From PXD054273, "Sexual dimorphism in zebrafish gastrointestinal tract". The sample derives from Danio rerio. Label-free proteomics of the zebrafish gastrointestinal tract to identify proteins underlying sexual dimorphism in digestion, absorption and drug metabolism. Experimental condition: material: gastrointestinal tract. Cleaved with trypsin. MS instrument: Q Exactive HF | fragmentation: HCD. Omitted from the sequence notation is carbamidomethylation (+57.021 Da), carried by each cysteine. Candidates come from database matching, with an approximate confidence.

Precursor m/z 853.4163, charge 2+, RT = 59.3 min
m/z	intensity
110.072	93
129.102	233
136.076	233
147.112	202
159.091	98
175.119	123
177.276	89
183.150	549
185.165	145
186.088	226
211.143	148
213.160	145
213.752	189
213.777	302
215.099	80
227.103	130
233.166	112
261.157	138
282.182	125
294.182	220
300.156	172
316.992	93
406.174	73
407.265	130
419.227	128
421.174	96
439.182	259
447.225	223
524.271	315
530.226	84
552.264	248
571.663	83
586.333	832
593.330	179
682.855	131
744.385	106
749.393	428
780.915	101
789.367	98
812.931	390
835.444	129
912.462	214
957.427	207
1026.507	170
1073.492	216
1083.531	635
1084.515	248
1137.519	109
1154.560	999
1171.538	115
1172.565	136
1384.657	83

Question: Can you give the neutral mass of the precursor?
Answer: 1704.818 Da; that is (m/z − 1.00728) times 2.

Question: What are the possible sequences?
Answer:
1) (-17.03)-QTEPIAGNYYPINSR [near certain]

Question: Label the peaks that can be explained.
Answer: 175.119 is y1; 586.333 is y5; 749.393 is y6; 912.462 is y7; 1026.507 is y8; 1083.531 is y9; 1154.560 is y10; 682.855 is y12++; 439.182 is b4; 552.264 is b5; 957.427 is b9; 1137.519 is y10-NH3; 421.174 is b4-H2O; 524.271 is a5; 183.150 is internal PI-CO; 211.143 is internal PI; 227.103 is internal EP; 282.182 is internal PIA; 406.174 is internal AGNY; 136.076 is imm Y

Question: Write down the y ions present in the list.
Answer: y1, y5, y6, y7, y8, y9, y10 and y12.

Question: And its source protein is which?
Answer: Alpha-mannosidase (man2b1, A0A8M2BH83), residues 749 to 763.